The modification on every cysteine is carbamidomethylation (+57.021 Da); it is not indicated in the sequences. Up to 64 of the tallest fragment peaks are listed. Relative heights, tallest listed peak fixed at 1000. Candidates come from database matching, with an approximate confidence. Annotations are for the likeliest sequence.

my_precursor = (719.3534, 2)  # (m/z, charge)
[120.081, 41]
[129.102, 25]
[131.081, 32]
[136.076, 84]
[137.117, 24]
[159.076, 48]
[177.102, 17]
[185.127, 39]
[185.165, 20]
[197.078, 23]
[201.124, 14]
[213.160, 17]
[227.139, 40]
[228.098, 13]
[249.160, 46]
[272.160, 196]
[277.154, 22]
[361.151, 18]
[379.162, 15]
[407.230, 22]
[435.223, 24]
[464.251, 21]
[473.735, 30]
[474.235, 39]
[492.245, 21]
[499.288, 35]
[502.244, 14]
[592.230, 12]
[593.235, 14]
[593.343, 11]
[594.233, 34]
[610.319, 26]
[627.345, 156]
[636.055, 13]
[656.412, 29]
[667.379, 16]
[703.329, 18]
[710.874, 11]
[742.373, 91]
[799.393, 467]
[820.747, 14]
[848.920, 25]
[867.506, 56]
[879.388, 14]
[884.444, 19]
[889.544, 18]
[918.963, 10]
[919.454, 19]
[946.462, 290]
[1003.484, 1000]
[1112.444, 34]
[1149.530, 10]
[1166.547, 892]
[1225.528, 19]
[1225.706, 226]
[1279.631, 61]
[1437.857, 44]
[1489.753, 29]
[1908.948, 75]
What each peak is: 120.081 -> imm F, 131.081 -> a2, 136.076 -> imm Y, 159.076 -> b2, 185.127 -> y1, 249.160 -> internal IY-CO, 272.160 -> b3, 277.154 -> internal IY, 407.230 -> a4, 435.223 -> b4, 464.251 -> a5, 473.735 -> y8 2+, 474.235 -> b5-H2O, 492.245 -> b5, 499.288 -> y4, 502.244 -> y9 2+, 610.319 -> y5-NH3, 627.345 -> y5, 742.373 -> y6, 799.393 -> y7, 946.462 -> y8, 1003.484 -> y9, 1149.530 -> y10-NH3, 1166.547 -> y10, 1279.631 -> y11
Matches:
  SAIYGFGDQSNLR[+10.0083] | confident, 99%
Formula: C56[13C]6H94N14[15N]4O21; Calculated mass: 1436.6924 Da; Precursor mass error: -0.1 ppm; Matched intensity: 79%; Bond coverage: 9 of 12; Order taken from the database: S1-A2, S10-L12

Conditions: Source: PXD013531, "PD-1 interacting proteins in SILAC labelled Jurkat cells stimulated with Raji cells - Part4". Source species: Homo sapiens. Sample details: strain: Jurkat T cells with heavy-labelled Raji B cells; material: PD-1-OST affinity-purified complexes from cell lysate; extract: Strep-Tactin affinity purification. Proteins were proteolysed with trypsin. Run on Orbitrap Fusion Lumos. Charge deconvolution was applied to those fragments whose charge was readable.